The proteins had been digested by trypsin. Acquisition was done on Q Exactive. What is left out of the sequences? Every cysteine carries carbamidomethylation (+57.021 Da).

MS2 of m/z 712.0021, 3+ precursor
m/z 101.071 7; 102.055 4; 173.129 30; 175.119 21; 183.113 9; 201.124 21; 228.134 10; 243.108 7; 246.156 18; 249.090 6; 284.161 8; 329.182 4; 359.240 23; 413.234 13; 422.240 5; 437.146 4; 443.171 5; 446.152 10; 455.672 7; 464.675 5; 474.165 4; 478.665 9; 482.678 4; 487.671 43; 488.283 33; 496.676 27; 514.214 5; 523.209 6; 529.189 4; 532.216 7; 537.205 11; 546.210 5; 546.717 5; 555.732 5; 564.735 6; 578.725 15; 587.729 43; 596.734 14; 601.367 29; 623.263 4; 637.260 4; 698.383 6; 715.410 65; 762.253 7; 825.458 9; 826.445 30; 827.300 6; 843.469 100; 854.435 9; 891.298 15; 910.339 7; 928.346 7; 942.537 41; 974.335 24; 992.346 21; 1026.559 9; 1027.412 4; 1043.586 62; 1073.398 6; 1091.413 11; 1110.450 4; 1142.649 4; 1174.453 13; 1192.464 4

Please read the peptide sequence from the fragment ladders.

Given a precursor m/z of 712.0021 and a charge of 3+, the neutral mass equals 2132.984 Da.

y ions, from the C-terminus, starting at water plus a proton (19.018):
y1 175.119: +156.101 = R
y2 246.156: +71.037 = A
y3 359.240: +113.084 = L/I
y4 488.283: +129.043 = E
y5 601.367: +113.084 = L/I
y6 715.410: +114.043 = N
y7 843.469: +128.059 = Q
y8 942.537: +99.068 = V
y9 1043.586: +101.049 = T
y10 1142.649: +99.063 = V
Mass difference, last y ion to MH+: 991.34 = an open gap

b-ion ladder, read starting at the N-terminus, from a single proton (1.007):
b2 249.090: +248.083 = a gap, perhaps M(+15.99) + T
b4 443.171: +194.081 = a gap, perhaps G + H
b(n) 762.253: +319.082 = an open gap
b(n) 891.298: +129.045 = E
b(n) 992.346: +101.048 = T
b(n) 1091.413: +99.067 = V
b(n) 1192.464: +101.051 = T

So far the sequence reads [gap 248.083][gap 194.081][gap 319.082]ETVTVQNLELAR, with masses in place of the unread parts. L is written for L/I.

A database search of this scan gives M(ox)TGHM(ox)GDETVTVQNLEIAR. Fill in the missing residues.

Gap 248.083 -> M(ox)T (248.083)
Gap 194.081 -> GH (194.080)
Gap 319.082 -> M(ox)GD (319.084)
The whole peptide comes to 2132.983 Da, against 2132.984 measured.

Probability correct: 99%
Peak assignments: y7 843.469; y6 715.410; y9 1043.586; b11-H2O²⁺ 587.729; b9-H2O²⁺ 487.671; y8 942.537; y4 488.283; y7-NH3 826.445; TV-CO internal 173.129; y5 601.367; b9²⁺ 496.676; b9-H2O 974.335; y3 359.240; b9 992.346; TV internal 201.124; y1 175.119; y2 246.156; b8 891.298; b11²⁺ 596.734; y7-H2O²⁺ 413.234; b11-H2O 1174.453; b10 1091.413; b10-H2O²⁺ 537.205; VQ internal 228.134; b8²⁺ 446.152; y9-NH3 1026.559; TV-H2O internal 183.113; y7-H2O 825.458; imm Q 101.071; b7 762.253; b9-CH4SO 928.346; QN internal 243.108; y6-NH3 698.383; b8-CH4SO 827.300; b2 249.090; b10-H2O 1073.398; b4 443.171; y7²⁺ 422.240; b10²⁺ isotope 546.717; b10²⁺ 546.210; y10 1142.649; b11 1192.464; b12-H2O²⁺ 637.260; b8-H2O²⁺ 437.146; imm E 102.055; b10-CH4SO 1027.412; TVQ internal 329.182